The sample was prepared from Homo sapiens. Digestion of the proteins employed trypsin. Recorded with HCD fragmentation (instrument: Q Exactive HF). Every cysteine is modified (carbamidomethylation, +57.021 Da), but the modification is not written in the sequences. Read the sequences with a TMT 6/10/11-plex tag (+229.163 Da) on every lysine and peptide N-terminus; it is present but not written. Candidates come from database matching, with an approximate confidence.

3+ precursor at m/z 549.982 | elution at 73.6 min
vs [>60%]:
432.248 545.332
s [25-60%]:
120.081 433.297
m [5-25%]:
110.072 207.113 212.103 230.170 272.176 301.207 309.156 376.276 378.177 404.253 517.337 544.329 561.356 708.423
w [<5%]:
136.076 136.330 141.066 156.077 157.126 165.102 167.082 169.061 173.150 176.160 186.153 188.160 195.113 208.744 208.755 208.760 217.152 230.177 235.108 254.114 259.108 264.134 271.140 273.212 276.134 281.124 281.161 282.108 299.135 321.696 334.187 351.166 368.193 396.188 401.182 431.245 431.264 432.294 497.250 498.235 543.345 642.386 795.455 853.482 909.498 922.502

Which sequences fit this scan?
AMLPPNSFQGK 99%

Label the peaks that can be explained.
y1 +K = 376.276; y2 +G = 433.297; y2^2 = 217.152; y3 +Q = 561.356; y4 +F = 708.423; y5 +S = 795.455; y6 +N = 909.498; b1 +A = 301.207; b2 +M = 432.248; b3 +L = 545.332; b4 +P = 642.386; b6 +PN = 853.482; y3-H2O = 543.345; y3-NH3 = 544.329; b7-H2O = 922.502; a1 = 273.212; a2 = 404.253; a3 = 517.337; internal-PP = 195.113; internal-SF-CO = 207.113; internal-PN = 212.103; internal-SF = 235.108; internal-FQ = 276.134; internal-PNS-H2O = 281.124; internal-PNS = 299.135; internal-PPN = 309.156; internal-PPNS = 396.188; F immonium = 120.081; tag ion = 230.170

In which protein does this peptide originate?
2,4-dienoyl-CoA reductase [(3E)-enoyl-CoA-producing], mitochondrial (DECR1, Q16698), residues 50 to 60.

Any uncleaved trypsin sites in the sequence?
There are none.

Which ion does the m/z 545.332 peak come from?
m/z 545.332 is labelled b3, which refers to the first 3 residues (AML), charge 1+.